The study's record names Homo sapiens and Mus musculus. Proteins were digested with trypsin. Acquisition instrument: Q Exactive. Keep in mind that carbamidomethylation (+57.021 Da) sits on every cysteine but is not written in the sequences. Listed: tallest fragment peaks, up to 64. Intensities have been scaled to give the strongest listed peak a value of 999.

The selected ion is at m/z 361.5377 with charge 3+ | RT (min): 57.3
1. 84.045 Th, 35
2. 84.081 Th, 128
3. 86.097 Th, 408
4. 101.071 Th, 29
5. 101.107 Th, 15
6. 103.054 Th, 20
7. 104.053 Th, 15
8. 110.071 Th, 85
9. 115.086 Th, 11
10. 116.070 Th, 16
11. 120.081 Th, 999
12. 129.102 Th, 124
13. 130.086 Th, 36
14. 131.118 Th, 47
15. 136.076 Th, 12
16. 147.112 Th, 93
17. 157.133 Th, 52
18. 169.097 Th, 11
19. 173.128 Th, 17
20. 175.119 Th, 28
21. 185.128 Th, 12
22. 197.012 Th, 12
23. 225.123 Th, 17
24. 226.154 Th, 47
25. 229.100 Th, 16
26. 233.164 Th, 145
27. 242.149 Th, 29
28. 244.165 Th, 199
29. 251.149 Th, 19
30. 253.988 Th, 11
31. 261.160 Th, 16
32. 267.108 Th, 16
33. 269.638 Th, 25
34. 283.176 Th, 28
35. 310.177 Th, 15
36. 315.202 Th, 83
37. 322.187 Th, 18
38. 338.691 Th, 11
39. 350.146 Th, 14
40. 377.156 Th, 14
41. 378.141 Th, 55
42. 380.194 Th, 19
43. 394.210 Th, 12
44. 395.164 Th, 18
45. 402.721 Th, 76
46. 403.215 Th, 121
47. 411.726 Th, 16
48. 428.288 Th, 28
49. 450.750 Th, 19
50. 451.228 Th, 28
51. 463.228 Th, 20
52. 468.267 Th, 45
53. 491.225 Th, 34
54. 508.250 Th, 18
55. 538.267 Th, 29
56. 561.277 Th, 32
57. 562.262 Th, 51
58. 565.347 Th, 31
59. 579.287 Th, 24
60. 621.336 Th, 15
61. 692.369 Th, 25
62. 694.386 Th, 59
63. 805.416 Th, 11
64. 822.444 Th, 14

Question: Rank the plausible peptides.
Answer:
- FLQEHLAPK, firm, 99%

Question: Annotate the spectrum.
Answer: 84.045 [Imm-E-H2O], 84.081 [Imm-K-NH3], 86.097 [Imm-L/I], 101.071 [Imm-Q], 101.107 [Imm-K], 110.071 [Imm-H], 120.081 [Imm-F], 129.102 [y1-H2O], 130.086 [y1-NH3], 147.112 [y1], 157.133 [internal-LA-CO], 169.097 [internal-AP], 185.128 [internal-LA], 226.154 [y2-H2O], 233.164 [a2], 242.149 [internal-LQ], 244.165 [y2], 251.149 [internal-HL], 261.160 [b2], 267.108 [internal-EH], 283.176 [y5++], 315.202 [y3], 322.187 [internal-HLA], 338.691 [y6-H2O++], 377.156 [internal-QEH-H2O], 380.194 [internal-EHL], 395.164 [internal-QEH], 402.721 [y7-H2O++], 403.215 [y7-NH3++], 411.726 [y7++], 428.288 [y4], 451.228 [internal-EHLA], 468.267 [y8++], 508.250 [internal-LQEH], 565.347 [y5], 694.386 [y6], 805.416 [y7-NH3], 822.444 [y7]

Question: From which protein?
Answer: Isovaleryl-CoA dehydrogenase, mitochondrial (IVD, P26440, Homo sapiens), residues 59 to 67.

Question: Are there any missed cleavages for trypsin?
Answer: None.

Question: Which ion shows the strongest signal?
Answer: At m/z 120.081 the ion is Imm-F, which denotes the immonium ion of phenylalanine.

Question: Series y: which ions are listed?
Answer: y1, y2, y3, y4, y5, y6, y7 and y8.